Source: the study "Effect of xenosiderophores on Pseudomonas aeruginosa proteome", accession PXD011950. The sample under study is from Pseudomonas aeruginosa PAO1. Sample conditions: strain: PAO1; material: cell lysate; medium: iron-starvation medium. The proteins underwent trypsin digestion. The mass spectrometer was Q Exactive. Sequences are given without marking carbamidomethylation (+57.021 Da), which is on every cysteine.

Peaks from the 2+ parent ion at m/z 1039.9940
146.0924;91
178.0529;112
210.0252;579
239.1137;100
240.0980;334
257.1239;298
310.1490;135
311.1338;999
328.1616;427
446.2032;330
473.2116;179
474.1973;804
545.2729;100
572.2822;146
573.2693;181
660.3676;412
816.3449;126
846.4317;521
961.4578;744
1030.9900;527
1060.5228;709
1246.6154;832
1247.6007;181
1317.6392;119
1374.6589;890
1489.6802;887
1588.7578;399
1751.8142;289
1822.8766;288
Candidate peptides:
- QQAYVDGAWVDADNGQTIK	0.99
Modifications: none
Chemical formula: C90H135N25O32
Calculated monoisotopic mass: 2077.9705 Da
Precursor mass error: +1.4 ppm
Explained intensity: 88%
Cleavages seen: 11 of 18
Taxon: Pseudomonas aeruginosa
Marked peaks: 660.37 y6, 846.43 y8, 961.46 y9, 1060.52 y10, 1246.62 y11, 1317.64 y12, 1374.66 y13, 1489.68 y14, 1588.76 y15, 1751.81 y16, 1822.88 y17, 257.12 b2, 328.16 b3, 239.11 b2-H2O, 240.10 b2-NH3, 310.15 b3-H2O, 311.13 b3-NH3, 473.21 b4-H2O, 474.20 b4-NH3, 572.28 b5-H2O, 573.27 b5-NH3, 816.34 b8-NH3, 1030.99 prec-H2O++